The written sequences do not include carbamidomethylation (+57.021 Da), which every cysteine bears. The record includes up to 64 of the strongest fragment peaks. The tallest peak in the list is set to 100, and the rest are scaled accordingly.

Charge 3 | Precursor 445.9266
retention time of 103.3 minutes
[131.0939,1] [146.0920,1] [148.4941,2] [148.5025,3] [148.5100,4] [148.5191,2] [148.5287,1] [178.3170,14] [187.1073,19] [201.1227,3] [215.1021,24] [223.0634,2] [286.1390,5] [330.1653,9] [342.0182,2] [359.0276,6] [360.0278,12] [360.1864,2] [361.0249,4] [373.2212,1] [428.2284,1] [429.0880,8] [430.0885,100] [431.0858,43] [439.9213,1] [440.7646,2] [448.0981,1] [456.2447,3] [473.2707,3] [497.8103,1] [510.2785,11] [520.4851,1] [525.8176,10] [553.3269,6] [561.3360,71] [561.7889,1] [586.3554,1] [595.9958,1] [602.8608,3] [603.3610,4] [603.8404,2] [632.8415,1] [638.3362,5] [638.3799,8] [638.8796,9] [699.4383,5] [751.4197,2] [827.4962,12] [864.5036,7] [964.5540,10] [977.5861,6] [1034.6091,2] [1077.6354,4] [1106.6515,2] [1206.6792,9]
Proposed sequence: DVAGIIIQHLEK (low, 50%); or DVAGIIIQHIEK (low, 50%)
Observed mass: 1334.758 Da
Fragment assignments, taking the likeliest candidate: [(131.0939, "z1+"), (187.1073, "a2+"), (215.1021, "b2+"), (286.1390, "b3+"), (360.1864, "c4+"), (373.2212, "z3+"), (439.9213, "p-H2O+++"), (440.7646, "y7++"), (456.2447, "b5+"), (473.2707, "c5+"), (510.2785, "z4+"), (525.8176, "y9++"), (553.3269, "z10++"), (561.3360, "y10++"), (586.3554, "c6+"), (602.8608, "z11++"), (603.3610, "z11++ isotope"), (603.8404, "c11++"), (638.3362, "z5+"), (699.4383, "c7+"), (751.4197, "z6+"), (827.4962, "c8+"), (864.5036, "z7+"), (964.5540, "c9+"), (977.5861, "z8+"), (1034.6091, "z9+"), (1077.6354, "c10+"), (1106.6515, "z10+H+"), (1206.6792, "c11+")]

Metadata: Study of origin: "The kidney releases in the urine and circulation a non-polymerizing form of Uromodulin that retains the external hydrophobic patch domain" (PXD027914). Conditions of this sample: organism: Homo sapiens; method: Orbitrap Fusion Lumos, trypsin digest, EThcD. The protease here was trypsin. Fragmentation technique: EThcD.